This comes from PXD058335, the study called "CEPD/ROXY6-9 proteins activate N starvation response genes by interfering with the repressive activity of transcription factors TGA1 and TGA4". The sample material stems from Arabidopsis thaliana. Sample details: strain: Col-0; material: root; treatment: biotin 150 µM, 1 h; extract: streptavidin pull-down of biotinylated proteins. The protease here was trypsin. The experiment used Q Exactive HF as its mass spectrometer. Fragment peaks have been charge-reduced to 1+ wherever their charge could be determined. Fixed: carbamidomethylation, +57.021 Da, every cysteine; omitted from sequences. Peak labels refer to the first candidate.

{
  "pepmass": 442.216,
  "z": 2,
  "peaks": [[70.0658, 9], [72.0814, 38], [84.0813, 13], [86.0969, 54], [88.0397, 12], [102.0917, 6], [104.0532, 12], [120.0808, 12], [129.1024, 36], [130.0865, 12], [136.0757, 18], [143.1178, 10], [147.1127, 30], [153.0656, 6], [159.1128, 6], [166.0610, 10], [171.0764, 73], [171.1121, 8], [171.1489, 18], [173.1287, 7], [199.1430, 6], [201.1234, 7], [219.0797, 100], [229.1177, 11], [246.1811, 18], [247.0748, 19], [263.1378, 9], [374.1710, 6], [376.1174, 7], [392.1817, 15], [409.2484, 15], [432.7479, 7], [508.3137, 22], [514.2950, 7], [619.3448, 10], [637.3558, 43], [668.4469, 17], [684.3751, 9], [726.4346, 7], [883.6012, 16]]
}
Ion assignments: {"147.1127": "y1 +K", "246.1811": "y2 +V", "409.2484": "y3 +Y", "508.3137": "y4 +V", "637.3558": "y5 +E", "247.0748": "b2 +DM", "376.1174": "b3 +E", "129.1024": "y1-H2O", "130.0865": "y1-NH3", "619.3448": "y5-H2O", "88.0397": "a1", "219.0797": "a2", "201.1234": "int(EV-CO)", "229.1177": "int(EV)", "263.1378": "int(VY)", "374.1710": "int(EVY-H2O)", "392.1817": "int(EVY)", "72.0814": "Imm-V", "84.0813": "Imm-K-NH3", "104.0532": "Imm-M", "136.0757": "Imm-Y"}
Best hit: DMEVYVK
Probability: 0.99
Modified residues: none
Chemical formula: C39H62N8O13S
Theoretical neutral mass: 882.4157 Da
Bonds covered: 5 of 6
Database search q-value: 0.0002